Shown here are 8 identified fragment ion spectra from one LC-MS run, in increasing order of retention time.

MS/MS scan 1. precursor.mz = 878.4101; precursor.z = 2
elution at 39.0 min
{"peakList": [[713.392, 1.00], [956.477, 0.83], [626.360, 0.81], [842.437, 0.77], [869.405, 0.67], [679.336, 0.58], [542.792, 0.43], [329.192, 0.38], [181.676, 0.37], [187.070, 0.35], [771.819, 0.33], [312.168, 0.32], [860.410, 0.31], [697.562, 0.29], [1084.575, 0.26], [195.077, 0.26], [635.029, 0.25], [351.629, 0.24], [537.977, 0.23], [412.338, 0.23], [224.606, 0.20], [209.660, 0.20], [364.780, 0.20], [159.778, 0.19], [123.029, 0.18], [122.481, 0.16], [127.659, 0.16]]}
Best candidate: (pyro)-QTGEGTDKNESPTVGPR
Confidence in the match: 0.90
Ions assigned:
GE internal 187.070
b2-H2O 195.077
y3-NH3 312.168
y3 329.192
y10²⁺ 542.792
y6 626.360
y13²⁺ 679.336
y7 713.392
y8 842.437
precursor-H2O²⁺ 869.405
y9 956.477
y10 1084.575

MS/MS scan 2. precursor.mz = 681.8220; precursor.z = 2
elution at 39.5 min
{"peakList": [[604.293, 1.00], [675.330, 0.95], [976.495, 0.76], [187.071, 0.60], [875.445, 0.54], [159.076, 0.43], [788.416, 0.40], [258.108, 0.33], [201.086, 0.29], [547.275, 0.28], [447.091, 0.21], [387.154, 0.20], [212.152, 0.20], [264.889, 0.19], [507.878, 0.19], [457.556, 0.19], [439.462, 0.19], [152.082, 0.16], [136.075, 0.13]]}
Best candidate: DAAETSLAGPSSEK
Confidence in the match: 0.99
Ions assigned:
a2 159.076
b2 187.071
AE internal 201.086
b3 258.108
b4 387.154
y5 547.275
y6 604.293
y7 675.330
y8 788.416
y9 875.445
y10 976.495

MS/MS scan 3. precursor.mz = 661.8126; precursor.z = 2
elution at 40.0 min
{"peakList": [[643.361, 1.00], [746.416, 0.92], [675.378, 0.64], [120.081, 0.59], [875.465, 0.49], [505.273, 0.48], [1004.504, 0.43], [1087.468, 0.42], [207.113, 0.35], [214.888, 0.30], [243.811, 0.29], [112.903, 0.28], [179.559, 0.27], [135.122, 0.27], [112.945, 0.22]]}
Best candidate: SSGSEEAAVSAATR
Confidence in the match: 0.90
Ions assigned:
y5 505.273
y7 675.378
y8 746.416
y9 875.465
y10 1004.504

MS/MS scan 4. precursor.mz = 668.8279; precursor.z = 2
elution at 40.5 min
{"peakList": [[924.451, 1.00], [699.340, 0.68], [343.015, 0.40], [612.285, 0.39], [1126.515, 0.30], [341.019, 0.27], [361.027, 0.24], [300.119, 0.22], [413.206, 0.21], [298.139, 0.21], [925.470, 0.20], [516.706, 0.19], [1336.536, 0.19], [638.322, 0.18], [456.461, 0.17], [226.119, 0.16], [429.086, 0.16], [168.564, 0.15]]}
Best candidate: LPSDPQPSNPER
Confidence in the match: 0.90
Ions assigned:
PQ internal 226.119
PSD internal 300.119
b4 413.206
y11²⁺ 612.285
b6 638.322
y6 699.340
y8 924.451
y10 1126.515

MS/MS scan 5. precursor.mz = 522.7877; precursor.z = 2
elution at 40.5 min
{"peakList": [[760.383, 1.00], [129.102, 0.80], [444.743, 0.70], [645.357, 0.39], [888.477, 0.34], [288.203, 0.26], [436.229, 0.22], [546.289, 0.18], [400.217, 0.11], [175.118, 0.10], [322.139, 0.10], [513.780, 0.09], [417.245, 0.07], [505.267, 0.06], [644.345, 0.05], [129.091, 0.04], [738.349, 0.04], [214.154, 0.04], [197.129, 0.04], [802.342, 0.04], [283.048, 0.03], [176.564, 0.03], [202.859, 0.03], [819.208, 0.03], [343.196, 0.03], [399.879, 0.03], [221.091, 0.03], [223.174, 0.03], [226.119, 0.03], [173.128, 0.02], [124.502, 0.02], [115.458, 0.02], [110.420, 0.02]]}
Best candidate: KQELEELR
Confidence in the match: 0.95
Ions assigned:
y1 175.118
y2 288.203
y3-NH3 400.217
y3 417.245
precursor-H2O²⁺ 513.780
y4 546.289

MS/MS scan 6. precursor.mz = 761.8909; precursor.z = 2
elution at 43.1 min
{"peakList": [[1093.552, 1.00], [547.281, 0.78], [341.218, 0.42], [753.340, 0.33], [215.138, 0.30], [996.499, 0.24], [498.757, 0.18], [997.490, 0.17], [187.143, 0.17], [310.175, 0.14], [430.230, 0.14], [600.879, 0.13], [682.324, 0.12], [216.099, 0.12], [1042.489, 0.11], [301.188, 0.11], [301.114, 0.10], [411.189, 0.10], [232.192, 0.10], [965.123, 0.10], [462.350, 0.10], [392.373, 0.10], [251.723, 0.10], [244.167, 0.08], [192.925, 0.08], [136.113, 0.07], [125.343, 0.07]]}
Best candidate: LTSQPPSEEAAAPPK
Confidence in the match: 0.90
Ions assigned:
a2 187.143
b2 215.138
SQ internal 216.099
y2 244.167
y3 341.218
PPSE internal 411.189
b4 430.230
y10²⁺ 498.757
y11²⁺ 547.281
y10 996.499
y11 1093.552

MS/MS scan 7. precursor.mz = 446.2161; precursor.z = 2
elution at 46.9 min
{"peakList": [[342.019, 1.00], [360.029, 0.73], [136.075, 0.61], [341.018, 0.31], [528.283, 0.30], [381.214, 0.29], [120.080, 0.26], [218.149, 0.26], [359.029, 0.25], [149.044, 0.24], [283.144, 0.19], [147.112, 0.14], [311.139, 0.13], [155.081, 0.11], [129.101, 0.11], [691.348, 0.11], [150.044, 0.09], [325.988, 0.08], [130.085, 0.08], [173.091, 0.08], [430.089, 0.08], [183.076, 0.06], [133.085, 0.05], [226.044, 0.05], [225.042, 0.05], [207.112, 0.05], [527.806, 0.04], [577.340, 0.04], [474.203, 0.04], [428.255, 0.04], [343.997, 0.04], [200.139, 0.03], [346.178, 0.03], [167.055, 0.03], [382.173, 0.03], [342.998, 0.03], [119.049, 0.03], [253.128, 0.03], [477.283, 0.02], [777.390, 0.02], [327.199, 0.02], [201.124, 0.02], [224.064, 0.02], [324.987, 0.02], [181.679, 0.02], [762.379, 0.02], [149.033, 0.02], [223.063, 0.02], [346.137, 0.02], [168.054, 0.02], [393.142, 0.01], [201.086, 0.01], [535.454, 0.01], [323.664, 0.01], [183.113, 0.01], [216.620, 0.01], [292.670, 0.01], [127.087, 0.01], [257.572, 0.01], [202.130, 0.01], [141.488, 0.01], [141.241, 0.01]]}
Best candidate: EAYFYAK
Confidence in the match: 0.99
Ions assigned:
imm(F) 120.080
y1-H2O 129.101
y1-NH3 130.085
imm(Y) 136.075
y1 147.112
a2 173.091
b2-H2O 183.076
y2-H2O 200.139
b2 201.086
y2-NH3 201.124
y2 218.149
b3-H2O 346.137
y5²⁺ 346.178
y3 381.214
AYF internal 382.173
YFY internal 474.203
y4 528.283
y5 691.348
y6 762.379

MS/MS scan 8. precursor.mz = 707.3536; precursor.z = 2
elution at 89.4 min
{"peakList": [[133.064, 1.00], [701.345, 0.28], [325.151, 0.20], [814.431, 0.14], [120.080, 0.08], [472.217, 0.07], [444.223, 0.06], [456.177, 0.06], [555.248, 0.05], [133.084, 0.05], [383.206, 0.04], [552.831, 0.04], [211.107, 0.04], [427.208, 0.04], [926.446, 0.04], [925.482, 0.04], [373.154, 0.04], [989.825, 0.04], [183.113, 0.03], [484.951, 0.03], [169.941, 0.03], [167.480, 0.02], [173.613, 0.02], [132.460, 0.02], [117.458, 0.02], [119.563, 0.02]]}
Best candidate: (pyro)-QVNFQLPNEDVK
Confidence in the match: 0.90
Ions assigned:
imm(F) 120.080
a2 183.113
b2 211.107
b3 325.151
a4 444.223
b4 472.217
y6 701.345
y7 814.431

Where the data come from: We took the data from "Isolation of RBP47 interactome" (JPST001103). The sample was prepared from Arabidopsis thaliana. Sample conditions: material: leaf; extract: anti-GFP immunoprecipitate, on-bead tryptic digest. The proteins had been digested by trypsin. The instrument used was LTQ Orbitrap.